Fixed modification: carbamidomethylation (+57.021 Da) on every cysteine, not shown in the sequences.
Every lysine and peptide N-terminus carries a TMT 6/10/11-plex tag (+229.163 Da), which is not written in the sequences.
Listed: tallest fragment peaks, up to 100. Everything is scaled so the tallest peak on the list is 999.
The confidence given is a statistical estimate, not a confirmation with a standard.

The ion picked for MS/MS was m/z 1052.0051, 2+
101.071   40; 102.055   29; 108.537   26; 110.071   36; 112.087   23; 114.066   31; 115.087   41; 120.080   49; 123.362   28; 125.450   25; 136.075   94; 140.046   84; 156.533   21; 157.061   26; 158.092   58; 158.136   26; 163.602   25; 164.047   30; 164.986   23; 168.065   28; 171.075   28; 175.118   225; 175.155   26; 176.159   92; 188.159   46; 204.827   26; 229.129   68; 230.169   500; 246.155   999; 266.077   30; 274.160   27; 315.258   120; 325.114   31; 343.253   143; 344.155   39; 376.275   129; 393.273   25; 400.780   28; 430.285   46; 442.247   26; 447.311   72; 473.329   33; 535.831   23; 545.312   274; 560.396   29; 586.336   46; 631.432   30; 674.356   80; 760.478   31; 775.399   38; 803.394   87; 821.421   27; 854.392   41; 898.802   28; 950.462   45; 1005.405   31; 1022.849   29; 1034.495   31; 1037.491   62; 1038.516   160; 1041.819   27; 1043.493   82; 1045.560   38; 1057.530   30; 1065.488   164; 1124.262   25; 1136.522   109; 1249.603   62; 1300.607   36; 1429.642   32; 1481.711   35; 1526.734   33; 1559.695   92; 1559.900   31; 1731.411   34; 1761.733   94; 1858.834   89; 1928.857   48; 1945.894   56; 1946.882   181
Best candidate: LSDEEFDALSSGYVN(deam)AR
Conf.: near certain, 99%
Modified residues: deamidation on N15 | Elemental formula: C88[13C]4H140N21[15N]O34 | Theoretical neutral mass: 2102.0007 Da | Precursor mass error: -2.4 ppm | Share of listed intensity explained: 62% | Bond coverage: 11 of 16 | From protein: EF-hand domain-containing protein (NEMVEDRAFT_v1g106088, A7S688) | Protein's organism: Nematostella vectensis | Observed mass: 2101.996 Da | Order not shown by the fragments: S10-N15
Matched peaks: 175.118 [y1], 246.155 [y2], 854.392 [y8], 1038.516 [y10], 1300.607 [y12], 1429.642 [y13], 343.253 [b1], 430.285 [b2], 545.312 [b3], 674.356 [b4], 803.394 [b5], 950.462 [b6], 1065.488 [b7], 1136.522 [b8], 1249.603 [b9], 158.092 [y1-NH3], 229.129 [y2-NH3], 344.155 [y3-NH3], 315.258 [a1], 775.399 [a5], 1037.491 [a7], 1043.493 [p-NH3(2+)], 102.055 [E immonium], 112.087 [R-NH3 immonium], 120.080 [F immonium], 136.075 [Y immonium], 230.169 [cleaved tag]

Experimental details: Organism(s): Nematostella vectensis. Recorded for this sample: material: decellularized mesoglea (extracellular matrix). Proteolysis was carried out with trypsin. Mass spectrometer: Q Exactive.